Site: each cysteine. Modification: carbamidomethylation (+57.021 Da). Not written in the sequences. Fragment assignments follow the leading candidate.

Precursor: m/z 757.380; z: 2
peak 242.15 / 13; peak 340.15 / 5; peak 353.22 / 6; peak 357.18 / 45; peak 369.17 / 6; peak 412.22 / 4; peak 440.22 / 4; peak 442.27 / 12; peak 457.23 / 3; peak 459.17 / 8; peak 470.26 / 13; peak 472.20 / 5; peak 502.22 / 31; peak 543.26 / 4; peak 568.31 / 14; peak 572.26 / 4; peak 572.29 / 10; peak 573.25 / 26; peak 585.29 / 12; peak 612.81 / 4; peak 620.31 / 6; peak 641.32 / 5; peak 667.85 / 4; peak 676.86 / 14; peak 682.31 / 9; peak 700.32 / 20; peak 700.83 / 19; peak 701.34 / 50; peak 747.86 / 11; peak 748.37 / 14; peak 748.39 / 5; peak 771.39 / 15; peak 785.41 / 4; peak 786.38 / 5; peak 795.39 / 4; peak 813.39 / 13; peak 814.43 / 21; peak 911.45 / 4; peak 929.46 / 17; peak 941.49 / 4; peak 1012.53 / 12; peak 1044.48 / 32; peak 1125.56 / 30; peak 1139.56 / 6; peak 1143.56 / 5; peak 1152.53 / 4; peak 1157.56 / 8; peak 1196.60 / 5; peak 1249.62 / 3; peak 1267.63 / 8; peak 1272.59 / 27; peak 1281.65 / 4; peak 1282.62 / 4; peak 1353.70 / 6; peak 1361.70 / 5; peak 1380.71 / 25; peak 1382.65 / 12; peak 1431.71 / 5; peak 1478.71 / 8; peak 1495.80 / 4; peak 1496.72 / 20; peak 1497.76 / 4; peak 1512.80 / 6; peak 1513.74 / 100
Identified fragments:
242.15 → b2
340.15 → b3-NH3
357.18 → b3
412.22 → internal KAPD
442.27 → a4
457.23 → internal LDDI
470.26 → b4
472.20 → internal QDLD
502.22 → y5
573.25 → y6
585.29 → b5
612.81 → b11(2+)
641.32 → b12(2+)
682.31 → b6-H2O
700.32 → b6
700.83 → y13(2+)
701.34 → y7
748.37 → precursor-H2O(2+)
785.41 → a7
795.39 → b7-H2O
813.39 → b7
814.43 → y8
911.45 → y9-H2O
929.46 → y9
941.49 → b8
1012.53 → b9
1044.48 → y10
1139.56 → y11-H2O
1157.56 → y11
1272.59 → y12
1281.65 → b12
1380.71 → b13
1382.65 → y13-H2O
1513.74 → precursor
Candidate sequences:
#1 LQDLDDIKAPDGVD - 99%
Bonds covered: 12 of 13
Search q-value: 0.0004
From protein: Uncharacterized protein (A0A6M4B9T0)
Observed mass: 1512.745 Da

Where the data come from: The protease here was trypsin. MS instrument: timsTOF HT.